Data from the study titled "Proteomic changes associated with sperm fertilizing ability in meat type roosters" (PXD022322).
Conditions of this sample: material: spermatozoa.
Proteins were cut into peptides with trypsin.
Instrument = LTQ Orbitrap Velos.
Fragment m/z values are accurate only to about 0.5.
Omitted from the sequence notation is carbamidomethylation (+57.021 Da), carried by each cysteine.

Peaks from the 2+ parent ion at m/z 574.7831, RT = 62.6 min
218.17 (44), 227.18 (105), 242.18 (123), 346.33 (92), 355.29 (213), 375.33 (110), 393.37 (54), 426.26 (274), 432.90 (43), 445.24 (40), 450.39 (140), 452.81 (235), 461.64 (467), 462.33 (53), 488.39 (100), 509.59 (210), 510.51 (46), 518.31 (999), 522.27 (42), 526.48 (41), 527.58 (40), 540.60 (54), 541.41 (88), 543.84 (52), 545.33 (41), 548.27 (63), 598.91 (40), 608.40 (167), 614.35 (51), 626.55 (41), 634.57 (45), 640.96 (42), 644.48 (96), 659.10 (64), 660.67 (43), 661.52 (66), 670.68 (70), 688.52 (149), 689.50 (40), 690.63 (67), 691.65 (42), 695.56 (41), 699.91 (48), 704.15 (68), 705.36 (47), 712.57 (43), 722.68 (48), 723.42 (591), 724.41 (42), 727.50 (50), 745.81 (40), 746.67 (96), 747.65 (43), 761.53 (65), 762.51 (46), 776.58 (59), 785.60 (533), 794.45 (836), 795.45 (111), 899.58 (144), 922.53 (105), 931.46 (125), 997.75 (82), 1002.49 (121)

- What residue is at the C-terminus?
  K = lysine.

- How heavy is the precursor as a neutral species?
  Take the m/z, subtract 1.00728, multiply what remains by 2, and you get 1147.552 Da.

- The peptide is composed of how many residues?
  Residue count: 11.

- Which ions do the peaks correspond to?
  518.31 y10^2
794.45 y8
723.42 y7
461.64 y9^2
426.26 b4
452.81 y9-18^2
355.29 b3
608.40 y6
688.52 b6
931.46 b9
1002.49 b10
795.45 y8 isotope
227.18 b2
922.53 y9
346.33 y4
541.41 b5
218.17 y2
724.41 y7 isotope
689.50 b6 isotope

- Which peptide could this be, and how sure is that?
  {"[+42.0106]-ALQADFDGAAK": "very strong"}